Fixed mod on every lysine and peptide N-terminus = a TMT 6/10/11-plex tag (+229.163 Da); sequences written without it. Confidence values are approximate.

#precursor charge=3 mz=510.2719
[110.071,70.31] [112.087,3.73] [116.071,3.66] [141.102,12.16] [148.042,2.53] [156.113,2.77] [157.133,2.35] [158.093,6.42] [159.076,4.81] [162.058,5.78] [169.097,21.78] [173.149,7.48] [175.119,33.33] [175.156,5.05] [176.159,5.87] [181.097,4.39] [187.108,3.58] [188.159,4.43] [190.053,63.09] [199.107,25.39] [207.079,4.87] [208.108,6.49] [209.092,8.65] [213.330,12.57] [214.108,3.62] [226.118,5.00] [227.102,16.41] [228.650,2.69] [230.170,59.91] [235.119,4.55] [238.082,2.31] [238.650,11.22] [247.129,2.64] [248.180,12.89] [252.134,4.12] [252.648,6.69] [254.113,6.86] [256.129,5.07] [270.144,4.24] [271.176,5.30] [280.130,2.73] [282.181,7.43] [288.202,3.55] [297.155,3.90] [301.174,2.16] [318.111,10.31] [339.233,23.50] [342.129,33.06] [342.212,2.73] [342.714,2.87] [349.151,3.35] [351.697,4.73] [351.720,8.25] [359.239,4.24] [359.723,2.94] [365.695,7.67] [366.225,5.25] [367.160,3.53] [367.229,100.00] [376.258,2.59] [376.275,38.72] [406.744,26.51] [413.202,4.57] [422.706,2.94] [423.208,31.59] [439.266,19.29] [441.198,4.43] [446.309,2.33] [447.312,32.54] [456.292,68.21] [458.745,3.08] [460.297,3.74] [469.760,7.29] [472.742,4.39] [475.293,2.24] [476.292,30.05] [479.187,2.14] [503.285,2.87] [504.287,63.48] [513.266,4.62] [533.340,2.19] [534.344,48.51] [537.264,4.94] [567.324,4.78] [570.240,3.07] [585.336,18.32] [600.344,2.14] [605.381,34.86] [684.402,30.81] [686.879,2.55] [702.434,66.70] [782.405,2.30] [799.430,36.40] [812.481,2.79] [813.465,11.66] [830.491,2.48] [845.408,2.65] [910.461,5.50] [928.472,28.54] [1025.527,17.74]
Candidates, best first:
1. HHPEDVEPALR | 99%
PTMs: only the fixed ones; Calculated monoisotopic mass: 1527.7997 Da; Mass error: -3.8 ppm; Share of listed intensity explained: 61%; Residues the ladder does not order: none
Interpreted peaks: 175.119 is y1+ +R, 288.202 is y2+ +L, 359.239 is y3+ +A, 456.292 is y4+ +P, 228.650 is y4++, 585.336 is y5+ +E, 684.402 is y6+ +V, 799.430 is y7+ +D, 928.472 is y8+ +E, 1025.527 is y9+ +P, 513.266 is y9++, 367.229 is b1+ +H, 504.287 is b2+ +H, 252.648 is b2++, 301.174 is b3++ +P, 365.695 is b4++ +E, 845.408 is b5+ +D, 423.208 is b5++, 472.742 is b6++ +V, 537.264 is b7++ +E, 158.093 is y1-NH3+, 271.176 is y2-NH3+, 342.212 is y3-NH3+, 439.266 is y4-NH3+, 567.324 is y5-H2O+, 782.405 is y7-NH3+, 910.461 is y8-H2O+, 339.233 is a1+, 476.292 is a2+, 141.102 is PA-CO internal, 169.097 is PA internal, 199.107 is PE-CO internal, 209.092 is PE-H2O internal, 227.102 is PE internal, 235.119 is HP internal, 282.181 is PAL internal, 342.129 is PED internal, 441.198 is PEDV internal, 479.187 is HPED internal, 570.240 is PEDVE internal, 110.071 is immonium H, 112.087 is immonium R-NH3, 230.170 is intact tag

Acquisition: The sample analysed here came from Equus caballus. Sample conditions: strain: Warmblood; material: gluteus medius muscle; mixed groups: myofibrillar myopathy and control horses in one TMT10 set; extract: RIPA buffer protein extract, tryptic peptides. The proteins had been digested by trypsin. The instrument in this experiment was Q Exactive HF.